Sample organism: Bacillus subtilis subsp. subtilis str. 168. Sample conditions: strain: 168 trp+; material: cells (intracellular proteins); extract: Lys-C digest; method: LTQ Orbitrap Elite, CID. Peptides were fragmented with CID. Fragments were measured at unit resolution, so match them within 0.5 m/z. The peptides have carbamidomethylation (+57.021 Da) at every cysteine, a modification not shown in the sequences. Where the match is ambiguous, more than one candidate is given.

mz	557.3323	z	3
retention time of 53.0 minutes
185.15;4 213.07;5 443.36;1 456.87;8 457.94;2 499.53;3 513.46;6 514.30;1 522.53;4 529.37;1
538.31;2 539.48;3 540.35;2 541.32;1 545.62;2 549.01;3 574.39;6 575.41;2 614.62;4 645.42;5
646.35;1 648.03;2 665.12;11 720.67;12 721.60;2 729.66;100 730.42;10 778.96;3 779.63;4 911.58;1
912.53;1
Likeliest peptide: LVETLAERIAGTVLGK (confidence 0.99)
Mods: none
Calculated monoisotopic mass: 1668.9774 Da
Intensity explained: 80%
Bonds covered: 8 of 15
From protein: Dihydroneopterin aldolase (folB, P28823)
Residues: 71-86
Taxon: Bacillus subtilis
Measured neutral mass: 1668.975 Da
Order taken from the database: L5-A6, E7-R8, G11-K16
Interpreted peaks:
| m/z | ion |
|---|---|
| 729.66 | y14(2+) |
| 720.67 | y14-18(2+) |
| 665.12 | y13(2+) |
| 456.87 | b8(2+) |
| 574.39 | y6 |
| 645.42 | y7 |
| 213.07 | b2 |
| 185.15 | a2 |
| 614.62 | y12(2+) |
| 522.53 | y10(2+) |
| 778.96 | y15(2+) |
| 538.31 | b5-18 |
| 575.41 | y6+i |
| 646.35 | y7+i |
| 912.53 | b8 |